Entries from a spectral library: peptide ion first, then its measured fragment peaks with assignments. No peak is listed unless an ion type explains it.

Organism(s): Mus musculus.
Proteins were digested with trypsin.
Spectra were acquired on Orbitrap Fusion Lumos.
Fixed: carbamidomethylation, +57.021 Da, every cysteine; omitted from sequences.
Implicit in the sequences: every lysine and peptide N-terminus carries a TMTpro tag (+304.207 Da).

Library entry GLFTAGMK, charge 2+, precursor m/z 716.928
-----
120.080	0.33 [immonium F]
305.214	0.47 [whole tag]
362.235	0.39 [b1]
447.324	0.21 [a2]
451.319	1.00 [y1]
475.319	0.55 [b2]
582.357	0.08 [y2]
594.393	0.16 [a3]
622.387	0.25 [b3]
639.380	0.23 [y3]
705.424	0.07 [b4-18]
710.418	0.13 [y4]
723.434	0.15 [b4]
794.472	0.11 [b5]
811.464	0.14 [y5]
851.493	0.18 [b6]
958.534	0.09 [y6]
982.533	0.17 [b7]
-----
Reliability: 99%

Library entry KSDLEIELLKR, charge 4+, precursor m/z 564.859
-----
175.118	0.63 [y1]
305.214	0.83 [whole tag]
417.296	0.85 [y4^2+]
472.813	0.48 [y5-18^2+]
590.391	0.21 [y2-17]
939.573	0.56 [b3]
944.616	0.37 [y5-18]
1075.712	0.18 [y6]
1181.699	1.00 [b5]
1294.783	0.17 [b6]
1317.838	0.55 [y8]
1423.825	0.61 [b7]
1519.894	0.36 [y10]
-----
Reliability: 99%

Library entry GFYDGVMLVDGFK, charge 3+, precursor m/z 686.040
-----
120.080	0.11 [immonium F]
136.075	0.08 [immonium Y]
217.136	0.07 [ML-28 internal]
245.131	0.03 [ML internal]
279.097	0.03 [YD internal]
305.214	0.10 [whole tag]
362.235	0.06 [b1]
451.319	0.41 [y1]
509.303	0.16 [b2]
598.387	0.11 [y2]
655.409	0.28 [y3]
672.366	0.15 [b3]
770.435	0.31 [y4]
787.393	0.25 [b4]
844.414	1.00 [b5]
869.503	0.09 [y5]
915.487	0.21 [a6]
943.482	0.79 [b6]
1074.521	0.31 [b7]
1187.604	0.04 [b8]
-----
Reliability: 99%